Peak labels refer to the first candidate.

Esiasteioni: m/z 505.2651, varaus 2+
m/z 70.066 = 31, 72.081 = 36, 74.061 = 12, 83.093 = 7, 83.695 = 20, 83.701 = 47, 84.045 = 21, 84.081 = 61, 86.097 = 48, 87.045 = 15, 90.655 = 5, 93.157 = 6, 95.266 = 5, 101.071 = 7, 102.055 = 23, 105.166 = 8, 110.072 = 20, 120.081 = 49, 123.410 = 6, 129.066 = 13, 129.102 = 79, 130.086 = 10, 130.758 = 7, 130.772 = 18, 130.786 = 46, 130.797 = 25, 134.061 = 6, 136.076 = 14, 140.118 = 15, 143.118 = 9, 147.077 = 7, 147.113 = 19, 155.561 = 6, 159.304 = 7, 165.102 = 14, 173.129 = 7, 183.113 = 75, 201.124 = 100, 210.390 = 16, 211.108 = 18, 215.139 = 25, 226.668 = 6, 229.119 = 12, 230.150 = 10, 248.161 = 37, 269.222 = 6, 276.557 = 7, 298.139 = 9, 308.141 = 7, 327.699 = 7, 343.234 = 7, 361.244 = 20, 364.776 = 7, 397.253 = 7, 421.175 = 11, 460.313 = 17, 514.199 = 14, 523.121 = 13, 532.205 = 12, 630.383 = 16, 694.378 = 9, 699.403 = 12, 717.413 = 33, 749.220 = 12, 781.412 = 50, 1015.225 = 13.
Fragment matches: y1 (147.113), y2 (248.161), y3 (361.244), y4 (460.313), y6 (694.378), y7 (781.412), b2 (229.119), y1-H2O (129.102), y1-NH3 (130.086), y2-H2O (230.150), y3-H2O (343.234), y6-CH4SO (630.383), y7-CH4SO (717.413), b2-H2O (211.108), b3-H2O (298.139), b5-H2O (532.205), a1 (102.055), a2 (201.124), internal VSSM[+15.9949] (421.175), imm. V (72.081), imm. T (74.061), imm. E-H2O (84.045), imm. K-NH3 (84.081), imm. L/I (86.097)
Assignment: EVSSM[+15.9949]VLTK - 0.99
Modifications: oxidation on M5; Molecular formula: C42H76N10O16S; Calculated monoisotopic mass: 1008.5161 Da; Precursor error: -0.5 ppm; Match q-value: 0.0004; Protein match: Heat shock cognate 71 kDa protein (HSPA8, P11142); Residues: 118-126; Residues the ladder does not order: E1-V2, S4-M5

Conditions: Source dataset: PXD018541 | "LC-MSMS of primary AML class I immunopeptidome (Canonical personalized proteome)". The sample derives from Homo sapiens. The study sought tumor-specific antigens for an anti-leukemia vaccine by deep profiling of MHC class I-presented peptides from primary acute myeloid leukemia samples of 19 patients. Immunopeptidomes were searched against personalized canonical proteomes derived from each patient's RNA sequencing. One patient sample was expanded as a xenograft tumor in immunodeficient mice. Sample details: material: leukemic blasts; clinical group: acute myeloid leukemia; extract: MHC class I peptides. No protease was added before measurement. Acquisition instrument: Q Exactive HF.